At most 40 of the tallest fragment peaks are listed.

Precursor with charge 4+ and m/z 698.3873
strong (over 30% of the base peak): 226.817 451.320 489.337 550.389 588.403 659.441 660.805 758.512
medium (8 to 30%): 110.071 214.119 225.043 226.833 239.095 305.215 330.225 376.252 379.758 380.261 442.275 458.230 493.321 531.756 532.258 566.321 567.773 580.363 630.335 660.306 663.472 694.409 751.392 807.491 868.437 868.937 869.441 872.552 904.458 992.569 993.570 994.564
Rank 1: (+304.21)-ALVAVNLASEEPYHNALNEK(+304.21) (0.99)
Error: -0.3 ppm | Bonds covered: 11 of 19 | Order not fixed by the main ion series: L7-H14, N15-A16
Interpreted peaks: 110.071 immonium H | 214.119 VN internal | 305.215 whole tag | 376.252 b1 | 451.320 y1 | 489.337 b2 | 580.363 y2 | 588.403 b3 | 659.441 b4 | 694.409 y3 | 751.392 y10-NH3²⁺ | 758.512 b5 | 807.491 y4 | 872.552 b6 | 992.569 y6 | 993.570 y6+i

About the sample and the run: Cleavage enzyme: trypsin. Data were collected on Orbitrap Fusion Lumos.